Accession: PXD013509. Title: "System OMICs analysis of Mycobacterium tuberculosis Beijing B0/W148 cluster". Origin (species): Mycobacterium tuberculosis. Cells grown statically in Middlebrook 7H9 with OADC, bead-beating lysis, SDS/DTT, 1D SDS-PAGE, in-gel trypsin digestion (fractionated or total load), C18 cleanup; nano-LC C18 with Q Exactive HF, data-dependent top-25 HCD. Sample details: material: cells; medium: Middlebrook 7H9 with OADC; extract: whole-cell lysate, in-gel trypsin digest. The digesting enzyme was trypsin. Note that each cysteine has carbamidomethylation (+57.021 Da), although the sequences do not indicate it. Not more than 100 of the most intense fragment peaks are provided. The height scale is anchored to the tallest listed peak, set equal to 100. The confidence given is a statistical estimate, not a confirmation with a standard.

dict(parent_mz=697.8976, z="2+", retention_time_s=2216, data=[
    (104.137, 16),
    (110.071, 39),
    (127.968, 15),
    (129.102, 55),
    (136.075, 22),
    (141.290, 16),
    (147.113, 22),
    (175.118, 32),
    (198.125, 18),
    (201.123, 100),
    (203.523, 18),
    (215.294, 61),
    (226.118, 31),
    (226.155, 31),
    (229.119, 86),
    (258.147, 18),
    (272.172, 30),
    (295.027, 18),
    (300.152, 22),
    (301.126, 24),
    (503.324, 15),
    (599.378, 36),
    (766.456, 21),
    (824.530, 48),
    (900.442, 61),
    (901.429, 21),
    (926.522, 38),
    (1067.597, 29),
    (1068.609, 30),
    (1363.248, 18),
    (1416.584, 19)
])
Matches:
#1 DLVDGAPKPLLEK | 90%
Modifications: none; Elemental formula: C63H107N15O20; Calculated mass: 1393.7817 Da; Mass error: -0.7 ppm; Share of listed intensity explained: 39%; Backbone bonds with an ion: 4 of 12; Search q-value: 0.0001; Protein's organism: Mycobacterium tuberculosis; Neutral mass: 1393.781 Da; Order taken from the database: D1-L2, V3-A6, P7-K8, P9-E12
Fragment annotation: 201.123 a2 | 229.119 b2 | 129.102 y1-H2O | 824.530 y7 | 599.378 y5 | 226.118 GAP internal | 147.113 y1 | 258.147 y2-H2O